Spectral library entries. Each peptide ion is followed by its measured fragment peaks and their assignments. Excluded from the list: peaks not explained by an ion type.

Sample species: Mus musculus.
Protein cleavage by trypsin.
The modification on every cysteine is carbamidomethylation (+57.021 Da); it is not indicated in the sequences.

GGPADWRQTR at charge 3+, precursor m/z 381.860
112.087	6	Imm-R-NH3
115.050	9	b2
175.119	21	y1
284.124	10	internal PAD
343.845	24	y8(3+)
365.193	6	y5-NH3(2+)
373.706	100	y5(2+)
431.221	14	y6(2+)
466.738	49	y7(2+)
515.264	30	y8(2+)
Conf.: firm, 99%

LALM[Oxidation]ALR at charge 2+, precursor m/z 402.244
157.133	100	a2
158.092	7	y1-NH3
175.119	44	y1
185.128	67	b2
261.127	5	internal LM[Oxidation]
271.177	5	y2-NH3
278.184	21	y5-CH4SO(2+)
288.203	9	y2
298.212	5	b3
310.183	32	y5(2+)
313.702	6	y6-CH4SO(2+)
332.163	8	internal ALM[Oxidation]
342.211	4	y3-NH3
345.701	3	y6(2+)
359.240	49	y3
442.277	46	y4-CH4SO
506.275	69	y4
555.361	95	y5-CH4SO
619.359	76	y5
626.397	71	y6-CH4SO
690.397	60	y6
Conf.: firm, 99%